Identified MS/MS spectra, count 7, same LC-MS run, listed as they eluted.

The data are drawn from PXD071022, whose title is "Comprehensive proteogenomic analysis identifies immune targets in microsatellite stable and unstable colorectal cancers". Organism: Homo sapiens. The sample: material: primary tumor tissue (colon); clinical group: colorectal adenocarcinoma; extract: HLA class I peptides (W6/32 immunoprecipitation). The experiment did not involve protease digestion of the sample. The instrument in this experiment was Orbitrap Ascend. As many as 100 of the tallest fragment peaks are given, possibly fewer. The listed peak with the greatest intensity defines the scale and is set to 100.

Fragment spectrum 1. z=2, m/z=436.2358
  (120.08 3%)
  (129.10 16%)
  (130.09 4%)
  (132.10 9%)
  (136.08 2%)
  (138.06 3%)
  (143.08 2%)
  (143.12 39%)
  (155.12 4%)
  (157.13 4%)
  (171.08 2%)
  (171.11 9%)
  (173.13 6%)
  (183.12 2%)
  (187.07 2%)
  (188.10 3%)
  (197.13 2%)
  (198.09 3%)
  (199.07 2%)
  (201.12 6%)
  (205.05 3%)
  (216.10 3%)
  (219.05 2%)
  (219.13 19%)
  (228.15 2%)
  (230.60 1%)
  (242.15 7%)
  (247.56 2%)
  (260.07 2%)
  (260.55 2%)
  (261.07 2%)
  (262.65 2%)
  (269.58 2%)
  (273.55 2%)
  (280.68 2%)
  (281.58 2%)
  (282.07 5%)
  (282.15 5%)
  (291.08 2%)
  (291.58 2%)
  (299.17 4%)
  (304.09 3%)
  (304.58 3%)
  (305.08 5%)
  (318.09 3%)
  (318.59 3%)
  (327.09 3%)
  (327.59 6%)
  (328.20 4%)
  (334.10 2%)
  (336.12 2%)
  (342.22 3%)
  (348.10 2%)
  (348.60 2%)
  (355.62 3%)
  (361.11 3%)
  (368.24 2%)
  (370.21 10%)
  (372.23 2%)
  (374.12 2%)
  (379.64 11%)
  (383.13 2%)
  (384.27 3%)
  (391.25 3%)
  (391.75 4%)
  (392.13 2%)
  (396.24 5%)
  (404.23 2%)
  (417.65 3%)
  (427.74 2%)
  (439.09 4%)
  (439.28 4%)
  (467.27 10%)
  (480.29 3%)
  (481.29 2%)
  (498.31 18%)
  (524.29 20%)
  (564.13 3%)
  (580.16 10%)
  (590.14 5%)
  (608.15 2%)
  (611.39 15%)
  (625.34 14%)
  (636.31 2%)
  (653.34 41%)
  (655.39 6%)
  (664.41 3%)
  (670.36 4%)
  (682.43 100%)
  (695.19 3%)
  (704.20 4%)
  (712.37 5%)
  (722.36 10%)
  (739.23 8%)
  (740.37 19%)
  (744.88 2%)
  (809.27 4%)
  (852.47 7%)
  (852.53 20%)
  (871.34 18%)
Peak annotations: y(1) at 132.10; y(2) at 219.13; b(2) at 228.15; b(4) at 396.24; b(5) at 467.27; b(6) at 524.29; b(6)++ at 262.65; b(7) at 653.34; b(8) at 740.37; y(2)-H2O at 201.12; b(7)-NH3 at 636.31; b(8)-H2O at 722.36; a(4) at 368.24; a(5) at 439.28; a(7) at 625.34; a(8) at 712.37
Possible identities:
1. RAPAAGESL 99%

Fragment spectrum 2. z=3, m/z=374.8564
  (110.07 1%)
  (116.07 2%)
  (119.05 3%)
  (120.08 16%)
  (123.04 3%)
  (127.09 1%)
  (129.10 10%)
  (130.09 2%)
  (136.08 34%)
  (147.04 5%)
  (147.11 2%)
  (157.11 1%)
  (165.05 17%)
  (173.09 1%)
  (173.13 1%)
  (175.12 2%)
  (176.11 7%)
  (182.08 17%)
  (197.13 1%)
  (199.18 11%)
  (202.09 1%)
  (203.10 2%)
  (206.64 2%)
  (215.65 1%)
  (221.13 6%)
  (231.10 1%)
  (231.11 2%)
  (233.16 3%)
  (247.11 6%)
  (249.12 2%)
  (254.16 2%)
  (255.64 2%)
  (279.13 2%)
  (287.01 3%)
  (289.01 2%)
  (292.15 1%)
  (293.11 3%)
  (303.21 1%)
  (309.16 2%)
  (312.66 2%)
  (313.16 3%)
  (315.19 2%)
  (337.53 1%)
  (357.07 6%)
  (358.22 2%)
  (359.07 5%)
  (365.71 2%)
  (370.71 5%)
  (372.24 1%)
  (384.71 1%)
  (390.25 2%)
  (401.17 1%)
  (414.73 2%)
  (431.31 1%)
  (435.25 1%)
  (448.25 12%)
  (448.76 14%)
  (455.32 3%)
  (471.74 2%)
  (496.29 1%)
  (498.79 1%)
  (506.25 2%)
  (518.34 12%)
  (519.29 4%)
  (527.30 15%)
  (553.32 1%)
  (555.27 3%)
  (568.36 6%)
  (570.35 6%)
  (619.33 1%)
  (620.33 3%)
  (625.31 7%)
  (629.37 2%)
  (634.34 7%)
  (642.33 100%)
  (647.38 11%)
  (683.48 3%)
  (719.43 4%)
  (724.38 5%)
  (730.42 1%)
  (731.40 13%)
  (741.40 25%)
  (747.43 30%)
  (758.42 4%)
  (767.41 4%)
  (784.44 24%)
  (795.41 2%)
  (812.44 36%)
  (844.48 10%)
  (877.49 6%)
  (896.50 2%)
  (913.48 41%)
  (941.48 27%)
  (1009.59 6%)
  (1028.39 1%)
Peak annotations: y(1) at 182.08; b(3)++ at 206.64; b(4) at 527.30; b(5) at 642.33; b(6) at 741.40; b(7) at 812.44; b(8) at 941.48; y(2)-H2O at 293.11; b(2)-NH3++ at 120.08; b(4)-NH3++ at 255.64; b(5)-NH3 at 625.31; b(5)-H2O++ at 312.66; b(5)-NH3++ at 313.16; b(6)-NH3 at 724.38; b(7)-NH3 at 795.41; a(7) at 784.44; a(8) at 913.48; int DDVA at 401.17; imm. Y at 136.08
Possible identities:
1. RVRDDVAEY 99%

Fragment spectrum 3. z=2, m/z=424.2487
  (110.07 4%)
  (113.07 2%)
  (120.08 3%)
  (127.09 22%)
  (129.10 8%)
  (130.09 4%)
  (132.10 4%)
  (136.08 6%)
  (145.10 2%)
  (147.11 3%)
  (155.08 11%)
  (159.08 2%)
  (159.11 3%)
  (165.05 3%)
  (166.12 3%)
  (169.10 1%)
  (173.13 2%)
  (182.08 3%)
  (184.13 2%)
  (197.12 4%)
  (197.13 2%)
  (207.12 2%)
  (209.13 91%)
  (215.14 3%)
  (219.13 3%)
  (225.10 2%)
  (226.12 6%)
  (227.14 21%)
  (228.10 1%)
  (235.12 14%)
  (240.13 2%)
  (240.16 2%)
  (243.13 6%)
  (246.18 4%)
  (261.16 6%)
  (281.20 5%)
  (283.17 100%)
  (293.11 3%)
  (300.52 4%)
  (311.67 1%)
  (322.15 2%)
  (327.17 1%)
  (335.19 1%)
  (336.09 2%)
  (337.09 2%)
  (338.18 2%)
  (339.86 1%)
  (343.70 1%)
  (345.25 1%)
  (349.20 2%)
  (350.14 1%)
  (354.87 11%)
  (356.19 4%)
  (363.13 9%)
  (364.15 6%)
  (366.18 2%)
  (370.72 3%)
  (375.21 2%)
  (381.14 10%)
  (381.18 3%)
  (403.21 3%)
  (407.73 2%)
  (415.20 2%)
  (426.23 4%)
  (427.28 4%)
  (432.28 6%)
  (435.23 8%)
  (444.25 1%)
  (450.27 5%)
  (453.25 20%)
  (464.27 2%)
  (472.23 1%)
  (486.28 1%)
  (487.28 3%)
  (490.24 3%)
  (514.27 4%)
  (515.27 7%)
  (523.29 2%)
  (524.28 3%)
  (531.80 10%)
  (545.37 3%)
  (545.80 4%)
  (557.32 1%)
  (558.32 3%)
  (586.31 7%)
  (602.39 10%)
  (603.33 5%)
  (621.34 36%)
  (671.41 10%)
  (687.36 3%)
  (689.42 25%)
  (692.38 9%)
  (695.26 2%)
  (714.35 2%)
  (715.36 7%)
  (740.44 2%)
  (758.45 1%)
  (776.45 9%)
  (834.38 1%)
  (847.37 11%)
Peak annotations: y(1) at 147.11; y(2) at 246.18; y(3) at 345.25; y(4) at 432.28; y(5) at 545.37; y(6) at 602.39; y(7) at 689.42; y(8) at 776.45; b(2) at 159.08; y(1)-H2O at 129.10; y(1)-NH3 at 130.09; y(7)-H2O at 671.41; y(8)-H2O at 758.45; b(3)-H2O at 228.10
Possible identities:
1. ASSGLSVVK 90%
Probably mixed in: GPAPAPHSL, 2+, precursor 423.73. Ions: y(1) at 132.10; b(2) at 155.08; y(2) at 219.13; b(3) at 226.12; y(3) at 356.19; y(4) at 453.25; y(5) at 524.28; y(6) at 621.34; y(7) at 692.38; b(8) at 715.36

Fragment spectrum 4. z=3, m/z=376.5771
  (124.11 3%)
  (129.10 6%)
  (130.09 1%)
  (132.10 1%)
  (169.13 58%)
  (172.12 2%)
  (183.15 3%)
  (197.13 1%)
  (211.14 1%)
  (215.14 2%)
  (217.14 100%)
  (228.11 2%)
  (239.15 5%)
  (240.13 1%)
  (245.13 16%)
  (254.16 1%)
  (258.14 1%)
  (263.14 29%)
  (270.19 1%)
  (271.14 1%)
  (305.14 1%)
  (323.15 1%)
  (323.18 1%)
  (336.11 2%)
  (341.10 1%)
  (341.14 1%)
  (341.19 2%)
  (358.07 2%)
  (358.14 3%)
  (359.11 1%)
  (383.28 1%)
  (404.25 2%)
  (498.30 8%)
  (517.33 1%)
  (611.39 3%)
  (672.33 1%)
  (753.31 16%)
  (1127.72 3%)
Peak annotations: y(3) at 404.25; y(4) at 517.33; b(2) at 270.19; b(3) at 383.28; b(4) at 498.30; b(5) at 611.39; y(1)-H2O at 129.10; y(1)-NH3 at 130.09; y(2)-H2O at 258.14; parent at 1127.72
Possible identities:
1. RIIDLIKEK 90%

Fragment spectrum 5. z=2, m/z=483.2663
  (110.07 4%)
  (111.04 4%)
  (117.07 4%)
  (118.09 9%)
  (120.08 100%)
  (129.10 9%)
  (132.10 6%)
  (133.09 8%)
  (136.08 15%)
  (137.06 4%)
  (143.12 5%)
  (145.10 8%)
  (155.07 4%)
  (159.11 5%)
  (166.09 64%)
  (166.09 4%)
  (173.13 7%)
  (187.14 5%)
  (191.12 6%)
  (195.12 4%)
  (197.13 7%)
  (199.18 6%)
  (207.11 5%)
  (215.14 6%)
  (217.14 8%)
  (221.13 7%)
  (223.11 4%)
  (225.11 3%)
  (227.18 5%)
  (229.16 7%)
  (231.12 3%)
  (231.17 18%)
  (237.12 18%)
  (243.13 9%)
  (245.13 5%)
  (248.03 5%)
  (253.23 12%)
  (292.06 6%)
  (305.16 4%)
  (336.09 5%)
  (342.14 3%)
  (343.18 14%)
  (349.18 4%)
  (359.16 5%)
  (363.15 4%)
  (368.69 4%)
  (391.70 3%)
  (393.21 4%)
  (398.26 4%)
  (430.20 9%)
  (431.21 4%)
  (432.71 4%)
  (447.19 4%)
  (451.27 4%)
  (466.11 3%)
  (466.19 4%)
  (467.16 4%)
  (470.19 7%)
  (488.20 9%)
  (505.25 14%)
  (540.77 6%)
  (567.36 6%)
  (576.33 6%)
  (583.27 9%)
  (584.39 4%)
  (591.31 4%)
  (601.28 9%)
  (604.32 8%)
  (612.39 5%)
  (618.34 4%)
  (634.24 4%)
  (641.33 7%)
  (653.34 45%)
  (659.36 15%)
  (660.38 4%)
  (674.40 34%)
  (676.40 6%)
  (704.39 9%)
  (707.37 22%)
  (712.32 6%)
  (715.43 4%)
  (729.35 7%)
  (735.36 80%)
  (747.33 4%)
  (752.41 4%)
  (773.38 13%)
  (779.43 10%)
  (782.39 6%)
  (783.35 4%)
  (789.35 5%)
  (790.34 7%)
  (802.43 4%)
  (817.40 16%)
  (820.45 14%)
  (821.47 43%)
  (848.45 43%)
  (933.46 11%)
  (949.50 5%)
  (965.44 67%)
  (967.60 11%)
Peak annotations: y(1) at 118.09; y(2) at 231.17; y(6) at 674.40; y(7) at 821.47; b(5) at 505.25; b(6) at 604.32; b(7) at 735.36; b(8) at 848.45; a(2) at 117.07; a(6) at 576.33; a(7) at 707.37; a(8) at 820.45; imm. F at 120.08
Possible identities:
1. GSFGRVMLV 99%

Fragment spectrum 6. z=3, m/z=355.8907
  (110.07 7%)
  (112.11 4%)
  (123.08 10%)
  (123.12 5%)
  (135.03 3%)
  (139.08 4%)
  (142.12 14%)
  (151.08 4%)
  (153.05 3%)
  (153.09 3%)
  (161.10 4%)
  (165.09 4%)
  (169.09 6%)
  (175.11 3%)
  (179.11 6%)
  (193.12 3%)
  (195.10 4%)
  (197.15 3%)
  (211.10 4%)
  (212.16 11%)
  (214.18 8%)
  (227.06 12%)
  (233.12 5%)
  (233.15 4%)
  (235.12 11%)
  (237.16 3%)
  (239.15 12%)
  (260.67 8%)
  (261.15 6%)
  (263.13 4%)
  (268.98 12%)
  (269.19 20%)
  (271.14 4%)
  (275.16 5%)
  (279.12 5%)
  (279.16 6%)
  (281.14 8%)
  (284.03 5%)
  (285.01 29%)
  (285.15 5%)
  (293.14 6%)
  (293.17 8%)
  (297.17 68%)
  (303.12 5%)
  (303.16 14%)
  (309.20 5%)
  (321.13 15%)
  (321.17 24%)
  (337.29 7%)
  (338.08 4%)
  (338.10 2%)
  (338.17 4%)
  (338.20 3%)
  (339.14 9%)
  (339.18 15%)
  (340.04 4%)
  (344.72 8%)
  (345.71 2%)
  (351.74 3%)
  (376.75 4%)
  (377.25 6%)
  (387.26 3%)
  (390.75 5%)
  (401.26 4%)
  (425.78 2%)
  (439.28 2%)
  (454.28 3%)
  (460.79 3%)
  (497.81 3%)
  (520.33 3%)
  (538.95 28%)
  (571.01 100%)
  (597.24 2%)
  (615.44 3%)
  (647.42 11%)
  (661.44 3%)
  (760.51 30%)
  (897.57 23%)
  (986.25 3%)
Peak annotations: y(5) at 647.42; y(6) at 760.51; y(7) at 897.57; y(8)++ at 497.81; b(6)++ at 344.72; b(7)++ at 401.26; imm. H at 110.07
Possible identities:
1. APHLLRLFV 90%

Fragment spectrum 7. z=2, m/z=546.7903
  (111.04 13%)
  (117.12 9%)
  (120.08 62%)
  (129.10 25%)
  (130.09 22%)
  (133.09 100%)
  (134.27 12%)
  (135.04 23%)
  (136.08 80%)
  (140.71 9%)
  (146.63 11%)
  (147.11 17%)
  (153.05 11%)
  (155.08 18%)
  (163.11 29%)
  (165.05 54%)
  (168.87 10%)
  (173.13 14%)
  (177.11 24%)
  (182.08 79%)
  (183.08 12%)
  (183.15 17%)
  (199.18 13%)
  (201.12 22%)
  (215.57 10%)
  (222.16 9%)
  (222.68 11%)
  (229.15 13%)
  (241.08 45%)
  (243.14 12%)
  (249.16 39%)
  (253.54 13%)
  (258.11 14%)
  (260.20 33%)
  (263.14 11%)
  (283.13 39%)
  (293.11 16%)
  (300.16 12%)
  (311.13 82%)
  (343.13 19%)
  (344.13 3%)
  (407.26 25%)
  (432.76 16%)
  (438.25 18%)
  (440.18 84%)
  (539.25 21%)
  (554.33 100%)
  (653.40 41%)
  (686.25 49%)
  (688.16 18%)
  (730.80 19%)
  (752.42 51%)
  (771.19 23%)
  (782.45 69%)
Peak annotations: y(1) at 147.11; y(2) at 260.20; y(3) at 407.26; y(4) at 554.33; y(5) at 653.40; y(6) at 782.45; b(2) at 183.08; b(3) at 311.13; b(4) at 440.18; b(5) at 539.25; y(1)-H2O at 129.10; y(1)-NH3 at 130.09; a(2) at 155.08; imm. F at 120.08
Possible identities:
1. [Gln->pyro-Glu]-QAQEVFFLK 99%